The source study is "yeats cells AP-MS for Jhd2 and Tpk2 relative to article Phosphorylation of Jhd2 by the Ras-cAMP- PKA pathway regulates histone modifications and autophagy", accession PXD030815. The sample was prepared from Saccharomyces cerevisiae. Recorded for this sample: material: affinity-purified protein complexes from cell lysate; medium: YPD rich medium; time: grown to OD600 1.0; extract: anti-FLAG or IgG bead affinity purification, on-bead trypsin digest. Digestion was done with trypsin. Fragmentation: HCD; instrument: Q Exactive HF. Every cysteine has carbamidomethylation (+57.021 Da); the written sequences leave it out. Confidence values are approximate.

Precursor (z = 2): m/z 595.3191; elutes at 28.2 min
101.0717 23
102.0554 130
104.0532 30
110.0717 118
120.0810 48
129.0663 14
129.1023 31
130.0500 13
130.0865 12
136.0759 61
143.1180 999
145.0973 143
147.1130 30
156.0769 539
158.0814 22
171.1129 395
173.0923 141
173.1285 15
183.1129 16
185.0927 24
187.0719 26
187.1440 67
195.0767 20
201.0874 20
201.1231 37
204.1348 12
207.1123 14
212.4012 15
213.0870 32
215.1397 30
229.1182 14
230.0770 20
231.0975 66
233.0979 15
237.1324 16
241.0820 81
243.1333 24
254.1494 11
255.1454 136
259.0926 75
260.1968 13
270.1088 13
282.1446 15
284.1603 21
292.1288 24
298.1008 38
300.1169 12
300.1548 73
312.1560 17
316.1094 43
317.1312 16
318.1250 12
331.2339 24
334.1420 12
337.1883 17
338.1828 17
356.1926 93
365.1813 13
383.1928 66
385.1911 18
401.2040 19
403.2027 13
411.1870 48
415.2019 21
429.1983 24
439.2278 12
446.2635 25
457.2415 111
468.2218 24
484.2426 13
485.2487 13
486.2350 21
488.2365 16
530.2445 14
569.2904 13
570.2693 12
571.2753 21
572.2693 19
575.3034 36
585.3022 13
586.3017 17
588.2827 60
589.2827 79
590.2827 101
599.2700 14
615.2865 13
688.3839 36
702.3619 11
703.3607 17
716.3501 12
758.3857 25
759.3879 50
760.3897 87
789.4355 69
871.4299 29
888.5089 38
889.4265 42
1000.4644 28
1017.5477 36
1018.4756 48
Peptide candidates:
#1 TAEVTIEDALK (fairly high, 90%)
Molecular formula: C51H88N12O20
Calculated monoisotopic mass: 1188.6238 Da
Precursor mass error: -0.1 ppm
Share of listed intensity explained: 16%
From protein: Small ribosomal subunit protein eS12 (RPS12, P48589)
Residues: 19-29
Protein's organism: Saccharomyces cerevisiae
Observed mass: 1188.624 Da
Peptide ends: one end was not made by the enzyme
Order taken from the database: T1-A2
Interpreted peaks: 102.0554 -> Imm-E | 129.1023 -> y1-H2O | 130.0865 -> y1-NH3 | 145.0973 -> a2 | 147.1130 -> y1 | 173.0923 -> b2 | 260.1968 -> y2 | 331.2339 -> y3 | 383.1928 -> b4-H2O | 401.2040 -> b4 | 446.2635 -> y4 | 484.2426 -> b5-H2O | 575.3034 -> y5 | 688.3839 -> y6 | 789.4355 -> y7 | 888.5089 -> y8 | 1017.5477 -> y9